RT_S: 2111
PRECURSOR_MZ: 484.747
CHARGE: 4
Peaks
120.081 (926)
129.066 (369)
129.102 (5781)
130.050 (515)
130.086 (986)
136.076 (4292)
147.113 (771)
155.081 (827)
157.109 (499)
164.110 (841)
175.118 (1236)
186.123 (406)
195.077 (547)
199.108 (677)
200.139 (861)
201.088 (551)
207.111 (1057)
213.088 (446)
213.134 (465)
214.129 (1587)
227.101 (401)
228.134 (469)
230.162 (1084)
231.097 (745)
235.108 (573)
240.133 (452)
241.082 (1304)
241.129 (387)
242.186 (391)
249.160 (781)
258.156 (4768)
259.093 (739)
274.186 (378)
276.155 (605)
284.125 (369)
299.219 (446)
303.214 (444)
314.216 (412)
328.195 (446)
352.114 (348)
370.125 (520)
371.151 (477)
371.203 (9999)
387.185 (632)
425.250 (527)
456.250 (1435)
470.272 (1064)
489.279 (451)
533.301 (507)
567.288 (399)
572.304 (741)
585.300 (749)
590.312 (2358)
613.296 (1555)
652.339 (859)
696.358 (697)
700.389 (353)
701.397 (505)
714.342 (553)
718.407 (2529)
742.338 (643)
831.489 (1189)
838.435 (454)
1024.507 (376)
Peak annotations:
  147.113 y1 +K
  276.155 y2 +E
  533.301 y4 +KE
  590.312 y5 +G
  718.407 y6 +K
  831.489 y7 +I
  258.156 b2 +RT
  613.296 b5 +PEE
  742.338 b6 +E
  129.102 y1-H2O
  130.086 y1-NH3
  387.185 y3-H2O
  572.304 y5-H2O
  700.389 y6-H2O
  241.129 b2-NH3
  230.162 a2
  585.300 a5
  714.342 a6
  314.216 internal KGK
  136.076 imm. Y
Assignment: RTPEEEEAYIKGKEEK
Conf.: secure
Could also be: -
Formula: C83H134N22O31
Calculated monoisotopic mass: 1934.9585 Da
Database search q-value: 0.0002
Probably mixed in: NLTPGESVYGEKR/3 at m/z 483.92, with y1 175.118, b2 228.134, y2 303.214, y4 489.279, y5 652.339, y7 838.435, y9 1024.507

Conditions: Digest: trypsin. Instrument = Q Exactive HF.